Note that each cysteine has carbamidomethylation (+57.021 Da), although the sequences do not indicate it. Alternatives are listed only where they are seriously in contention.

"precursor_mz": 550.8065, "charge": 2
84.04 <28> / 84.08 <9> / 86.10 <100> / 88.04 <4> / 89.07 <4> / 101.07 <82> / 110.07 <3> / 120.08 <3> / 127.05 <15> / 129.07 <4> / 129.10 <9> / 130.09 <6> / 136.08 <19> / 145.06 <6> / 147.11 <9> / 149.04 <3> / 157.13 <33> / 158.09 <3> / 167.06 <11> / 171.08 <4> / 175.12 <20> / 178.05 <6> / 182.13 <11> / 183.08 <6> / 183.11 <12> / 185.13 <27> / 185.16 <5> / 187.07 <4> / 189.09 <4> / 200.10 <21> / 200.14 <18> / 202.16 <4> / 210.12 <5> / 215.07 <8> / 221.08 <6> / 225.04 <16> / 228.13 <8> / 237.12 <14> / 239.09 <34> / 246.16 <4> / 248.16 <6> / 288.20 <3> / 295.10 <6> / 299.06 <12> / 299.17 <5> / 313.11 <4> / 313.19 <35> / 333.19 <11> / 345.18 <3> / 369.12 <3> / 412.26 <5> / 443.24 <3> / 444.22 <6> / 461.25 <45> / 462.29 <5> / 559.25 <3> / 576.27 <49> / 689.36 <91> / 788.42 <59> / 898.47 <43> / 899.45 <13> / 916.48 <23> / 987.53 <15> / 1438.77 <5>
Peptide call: LAQVLDQSAR
Match confidence: almost certain
Alternative assignments: n/a
PTMs: none
Chemical formula: C46H81N15O16
Precursor mass error: -0.1 ppm
Intensity explained: 73%
Protein's organism: Mus musculus
Neutral mass: 1099.598 Da
Cleavage: one end was not made by the enzyme
Residues the ladder does not order: none
Labelled peaks:
84.04 <28> (immonium Q-NH3) / 84.08 <9> (none) / 86.10 <100> (immonium L/I) / 88.04 <4> (immonium D) / 89.07 <4> (none) / 101.07 <82> (immonium Q) / 110.07 <3> (none) / 120.08 <3> (none) / 127.05 <15> (none) / 129.07 <4> (none) / 129.10 <9> (none) / 130.09 <6> (none) / 136.08 <19> (none) / 145.06 <6> (none) / 147.11 <9> (none) / 149.04 <3> (none) / 157.13 <33> (a2) / 158.09 <3> (y1-NH3) / 167.06 <11> (none) / 171.08 <4> (none) / 175.12 <20> (y1) / 178.05 <6> (none) / 182.13 <11> (none) / 183.08 <6> (none) / 183.11 <12> (none) / 185.13 <27> (b2) / 185.16 <5> (none) / 187.07 <4> (none) / 189.09 <4> (none) / 200.10 <21> (int. AQ) / 200.14 <18> (int. QV-CO) / 202.16 <4> (none) / 210.12 <5> (none) / 215.07 <8> (none) / 221.08 <6> (none) / 225.04 <16> (none) / 228.13 <8> (int. QV) / 237.12 <14> (none) / 239.09 <34> (none) / 246.16 <4> (y2) / 248.16 <6> (none) / 288.20 <3> (none) / 295.10 <6> (none) / 299.06 <12> (none) / 299.17 <5> (int. AQV) / 313.11 <4> (none) / 313.19 <35> (b3) / 333.19 <11> (y3) / 345.18 <3> (y6^2) / 369.12 <3> (none) / 412.26 <5> (b4) / 443.24 <3> (y4-H2O) / 444.22 <6> (y4-NH3) / 461.25 <45> (y4) / 462.29 <5> (none) / 559.25 <3> (y5-NH3) / 576.27 <49> (y5) / 689.36 <91> (y6) / 788.42 <59> (y7) / 898.47 <43> (y8-H2O) / 899.45 <13> (y8-NH3) / 916.48 <23> (y8) / 987.53 <15> (y9) / 1438.77 <5> (none)

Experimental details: Sampled organism(s): Mus musculus. PDCD5 immunoprecipitation from testis; SDS-PAGE, in-gel reduction, alkylation and trypsin digestion; C18 StageTip cleanup; nano-LC on 25 cm C18 column, 30 min gradient; Q Exactive Plus, HCD, data-dependent acquisition. Sample details: material: testis; genotype: wild type; extract: PDCD5 immunoprecipitate. Proteins were digested with trypsin. Which instrument? Q Exactive Plus. Fragment peaks have been charge-reduced to 1+ wherever their charge could be determined.